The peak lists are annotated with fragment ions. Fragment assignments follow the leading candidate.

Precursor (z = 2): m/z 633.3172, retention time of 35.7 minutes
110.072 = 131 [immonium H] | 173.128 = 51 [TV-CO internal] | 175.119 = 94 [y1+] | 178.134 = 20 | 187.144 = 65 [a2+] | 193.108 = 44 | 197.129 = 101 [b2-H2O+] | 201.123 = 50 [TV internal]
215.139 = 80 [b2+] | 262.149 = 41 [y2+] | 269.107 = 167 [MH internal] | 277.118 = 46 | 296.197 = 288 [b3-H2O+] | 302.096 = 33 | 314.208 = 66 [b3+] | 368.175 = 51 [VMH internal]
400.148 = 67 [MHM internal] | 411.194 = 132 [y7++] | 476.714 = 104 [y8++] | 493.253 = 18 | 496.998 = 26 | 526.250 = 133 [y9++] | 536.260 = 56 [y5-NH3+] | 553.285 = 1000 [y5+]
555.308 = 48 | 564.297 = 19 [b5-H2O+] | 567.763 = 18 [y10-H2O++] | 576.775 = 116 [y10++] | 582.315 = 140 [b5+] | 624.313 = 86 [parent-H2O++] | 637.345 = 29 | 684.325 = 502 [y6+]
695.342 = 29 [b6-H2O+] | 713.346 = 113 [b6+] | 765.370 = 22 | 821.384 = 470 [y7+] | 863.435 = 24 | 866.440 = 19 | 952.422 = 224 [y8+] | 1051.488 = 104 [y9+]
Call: LTVMHMPGHSR
Est. probability: 0.99
Other candidates: none close
Elemental formula: C53H88N18O14S2 | Theoretical neutral mass: 1264.6169 Da | Error: +2.3 ppm | Matched intensity: 93% | Cleavages seen: 8 of 10 | Protein match: Acyl-coenzyme A thioesterase MBLAC2 (MBLAC2, Q68D91) | Residues: 162-172 | Taxon: Homo sapiens | Stretches of unproven order: P7-H9

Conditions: The sample was taken from Homo sapiens. Fragmentation: HCD.